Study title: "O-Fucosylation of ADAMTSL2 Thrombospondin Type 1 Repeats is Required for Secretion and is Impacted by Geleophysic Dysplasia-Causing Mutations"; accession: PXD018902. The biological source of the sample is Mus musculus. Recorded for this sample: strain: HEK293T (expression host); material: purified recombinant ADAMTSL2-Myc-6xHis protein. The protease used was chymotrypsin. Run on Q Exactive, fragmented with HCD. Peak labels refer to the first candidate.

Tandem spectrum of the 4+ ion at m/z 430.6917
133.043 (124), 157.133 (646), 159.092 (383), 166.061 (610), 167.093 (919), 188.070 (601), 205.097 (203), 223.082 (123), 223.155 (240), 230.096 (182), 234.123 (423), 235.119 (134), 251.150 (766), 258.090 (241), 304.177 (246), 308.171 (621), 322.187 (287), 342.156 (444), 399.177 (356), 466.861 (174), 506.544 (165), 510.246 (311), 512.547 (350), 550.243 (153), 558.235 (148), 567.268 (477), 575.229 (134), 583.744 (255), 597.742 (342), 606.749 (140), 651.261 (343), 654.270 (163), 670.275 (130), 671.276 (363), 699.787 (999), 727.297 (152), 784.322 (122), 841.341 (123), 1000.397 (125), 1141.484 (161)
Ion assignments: 205.097 = y1 +W; 399.177 = y2 +H(cam); 567.268 = y4 +PA; 727.297 = y5 +C(cam); 841.341 = y6 +N; 1141.484 = y9 +GDK; 651.261 = y10++ +C(cam); 699.787 = y11++ +P; 466.861 = y11+++; 512.547 = y12+++ +H; 550.243 = y13+++ +I; 322.187 = b3 +AIH; 304.177 = b3-H2O; 157.133 = a2; 558.235 = internal PC(cam)GDK; 133.043 = Imm-C(cam); 159.092 = Imm-W
First choice: AIHPC(cam)GDKNC(cam)PAH(cam)W (confidence 60%) / AIHPC(cam)GDK(cam)NC(cam)PAHW (confidence 5%)